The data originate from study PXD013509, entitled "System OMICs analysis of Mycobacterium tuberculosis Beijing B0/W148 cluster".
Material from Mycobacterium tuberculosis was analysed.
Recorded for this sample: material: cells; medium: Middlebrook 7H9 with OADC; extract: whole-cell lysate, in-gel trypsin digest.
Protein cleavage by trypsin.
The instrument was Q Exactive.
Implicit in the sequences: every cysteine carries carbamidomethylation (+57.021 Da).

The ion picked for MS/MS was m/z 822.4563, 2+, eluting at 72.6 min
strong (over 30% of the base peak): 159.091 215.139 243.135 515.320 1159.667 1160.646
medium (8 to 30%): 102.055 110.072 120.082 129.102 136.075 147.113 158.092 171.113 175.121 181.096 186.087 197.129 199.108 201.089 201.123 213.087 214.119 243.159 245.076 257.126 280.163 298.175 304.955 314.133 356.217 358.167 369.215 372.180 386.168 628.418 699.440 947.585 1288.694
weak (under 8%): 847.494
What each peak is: 175.121 is y1 +R | 628.418 is y6 | 699.440 is y7 +A | 947.585 is y9 +TF | 1159.667 is y11 +PD | 1288.694 is y12 +E | 243.135 is b2 +IE | 356.217 is b3 +L | 158.092 is y1-NH3 | 215.139 is a2 | 171.113 is internal GL | 213.087 is internal PD | 372.180 is internal ELE | 102.055 is imm. E | 120.082 is imm. F
Best candidate: IELEPDTFAGLVALR
Reliability: 99%
Mods: none; Calculated monoisotopic mass: 1642.8930 Da; Explained intensity: 51%; Bonds covered: 7 of 14; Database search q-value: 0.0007